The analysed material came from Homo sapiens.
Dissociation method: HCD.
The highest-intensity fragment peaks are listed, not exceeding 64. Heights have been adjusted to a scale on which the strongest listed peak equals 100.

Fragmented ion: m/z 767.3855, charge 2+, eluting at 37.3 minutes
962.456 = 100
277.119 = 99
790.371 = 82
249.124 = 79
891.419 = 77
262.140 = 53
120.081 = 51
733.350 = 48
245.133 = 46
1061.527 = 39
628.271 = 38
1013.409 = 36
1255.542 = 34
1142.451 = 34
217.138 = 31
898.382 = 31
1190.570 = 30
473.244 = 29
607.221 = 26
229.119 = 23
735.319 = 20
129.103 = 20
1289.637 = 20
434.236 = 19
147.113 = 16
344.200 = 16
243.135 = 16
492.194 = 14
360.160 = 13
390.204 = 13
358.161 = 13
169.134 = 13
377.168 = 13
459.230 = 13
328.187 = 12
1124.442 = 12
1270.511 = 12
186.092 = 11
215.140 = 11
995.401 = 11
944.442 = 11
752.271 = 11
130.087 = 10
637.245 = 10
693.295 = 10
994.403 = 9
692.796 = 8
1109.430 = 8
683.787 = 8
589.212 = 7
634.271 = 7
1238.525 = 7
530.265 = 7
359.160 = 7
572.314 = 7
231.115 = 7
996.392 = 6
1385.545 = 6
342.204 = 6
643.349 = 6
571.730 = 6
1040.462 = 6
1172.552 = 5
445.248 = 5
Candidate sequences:
1) IMVEVATGPSDSATR (confidence 99%)
PTMs: none
Chemical formula: C63H108N18O24S
Calculated mass: 1532.7505 Da
Cleavages seen: 8 of 14
Order not shown by the fragments: I1-M2, P9-D11, S12-R15
Peak identities:
962.456 = 100 [y10]
277.119 = 99 [n/a]
790.371 = 82 [y8]
249.124 = 79 [n/a]
891.419 = 77 [y9]
262.140 = 53 [n/a]
120.081 = 51 [n/a]
733.350 = 48 [y7]
245.133 = 46 [b2]
1061.527 = 39 [y11]
628.271 = 38 [n/a]
1013.409 = 36 [n/a]
1255.542 = 34 [n/a]
1142.451 = 34 [n/a]
217.138 = 31 [a2]
898.382 = 31 [n/a]
1190.570 = 30 [y12]
473.244 = 29 [b4]
607.221 = 26 [n/a]
229.119 = 23 [n/a]
735.319 = 20 [n/a]
129.103 = 20 [n/a]
1289.637 = 20 [y13]
434.236 = 19 [y4]
147.113 = 16 [n/a]
344.200 = 16 [b3]
243.135 = 16 [n/a]
492.194 = 14 [n/a]
360.160 = 13 [internal-MVE]
390.204 = 13 [n/a]
358.161 = 13 [n/a]
169.134 = 13 [n/a]
377.168 = 13 [n/a]
459.230 = 13 [internal-MVEV]
328.187 = 12 [internal-VEV]
1124.442 = 12 [n/a]
1270.511 = 12 [n/a]
186.092 = 11 [n/a]
215.140 = 11 [n/a]
995.401 = 11 [n/a]
944.442 = 11 [y10-H2O]
752.271 = 11 [n/a]
130.087 = 10 [n/a]
637.245 = 10 [n/a]
693.295 = 10 [n/a]
994.403 = 9 [n/a]
692.796 = 8 [n/a]
1109.430 = 8 [n/a]
683.787 = 8 [n/a]
589.212 = 7 [n/a]
634.271 = 7 [n/a]
1238.525 = 7 [n/a]
530.265 = 7 [n/a]
359.160 = 7 [n/a]
572.314 = 7 [b5]
231.115 = 7 [n/a]
996.392 = 6 [n/a]
1385.545 = 6 [n/a]
342.204 = 6 [n/a]
643.349 = 6 [b6]
571.730 = 6 [n/a]
1040.462 = 6 [n/a]
1172.552 = 5 [y12-H2O]
445.248 = 5 [a4]